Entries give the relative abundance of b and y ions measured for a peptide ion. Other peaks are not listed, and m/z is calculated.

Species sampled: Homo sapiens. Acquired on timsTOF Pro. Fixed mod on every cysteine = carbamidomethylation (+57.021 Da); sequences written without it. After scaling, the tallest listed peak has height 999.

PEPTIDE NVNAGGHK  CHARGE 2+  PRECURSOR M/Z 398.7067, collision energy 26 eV
682.363 → 599 [y7]
650.300 → 446 [b7]
583.295 → 999 [y6]
469.252 → 845 [y5]
398.215 → 983 [y4]

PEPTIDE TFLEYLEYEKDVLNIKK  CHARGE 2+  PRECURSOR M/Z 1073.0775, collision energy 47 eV
1491.842 → 592 [y12]
896.440 → 222 [b7]
767.397 → 833 [b6]
714.487 → 500 [y6]
502.335 → 906 [y4]
491.250 → 999 [b4]
275.208 → 426 [y2]

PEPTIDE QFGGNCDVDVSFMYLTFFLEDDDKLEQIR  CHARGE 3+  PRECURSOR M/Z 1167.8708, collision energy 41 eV
1312.633 → 362 [y21++]
1260.607 → 999 [y10]
1255.120 → 652 [y20++]
1205.585 → 463 [y19++]
1179.474 → 565 [b11]
1162.069 → 478 [y18++]
1088.535 → 362 [y17++]
1016.537 → 159 [y8]
941.483 → 753 [y15++]
779.278 → 478 [b7]
545.304 → 362 [y4]
504.220 → 174 [b5]

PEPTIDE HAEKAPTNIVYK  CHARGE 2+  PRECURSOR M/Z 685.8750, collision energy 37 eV
1233.684 → 480 [y11]
1224.637 → 285 [b11]
1162.647 → 130 [y10]
1061.574 → 506 [b10]
1033.604 → 402 [y9]
962.505 → 182 [b9]
905.509 → 506 [y8]
849.421 → 298 [b8]
834.472 → 714 [y7]
735.378 → 467 [b7]
636.372 → 636 [y5]
537.278 → 999 [b5]
522.329 → 130 [y4]
466.241 → 584 [b4]
409.245 → 791 [y3]
338.146 → 973 [b3]
310.176 → 700 [y2]
209.103 → 882 [b2]

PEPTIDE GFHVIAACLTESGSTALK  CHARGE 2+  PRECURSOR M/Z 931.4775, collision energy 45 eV
1421.730 → 348 [y14]
1308.646 → 133 [y13]
1237.609 → 354 [y12]
1166.572 → 139 [y11]
1070.545 → 70 [b10]
1006.542 → 82 [y10]
969.497 → 139 [b9]
893.457 → 171 [y9]
856.413 → 360 [b8]
792.410 → 278 [y8]
696.383 → 506 [b7]
663.367 → 310 [y7]
625.346 → 386 [b6]
576.335 → 177 [y6]
554.309 → 468 [b5]
519.314 → 512 [y5]
441.224 → 727 [b4]
432.282 → 126 [y4]
342.156 → 999 [b3]
331.234 → 70 [y3]

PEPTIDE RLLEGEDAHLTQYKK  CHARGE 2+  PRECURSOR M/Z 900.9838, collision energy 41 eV
1134.590 → 278 [b10]
1021.506 → 102 [b9]
988.557 → 194 [y8]
884.447 → 222 [b8]
813.410 → 999 [b7]
780.461 → 426 [y6]
698.383 → 222 [b6]
512.319 → 268 [b4]
438.271 → 213 [y3]

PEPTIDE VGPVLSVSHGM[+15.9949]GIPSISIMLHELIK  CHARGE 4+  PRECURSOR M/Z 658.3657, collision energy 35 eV
1283.739 → 88 [y11]
1196.707 → 88 [y10]
1083.623 → 310 [y9]
1080.551 → 504 [b11]
996.591 → 416 [y8]
946.510 → 274 [y17++]
883.507 → 539 [y7]
874.474 → 460 [b18++]
752.466 → 521 [y6]
690.900 → 699 [y12++]
639.382 → 521 [y5]
598.857 → 610 [y10++]
553.334 → 336 [b6]
542.315 → 504 [y9++]
502.324 → 734 [y4]
498.799 → 424 [y8++]
466.302 → 203 [b5]
442.257 → 813 [y7++]
376.737 → 451 [y6++]
373.281 → 548 [y3]
353.218 → 566 [b4]
260.197 → 663 [y2]
254.150 → 999 [b3]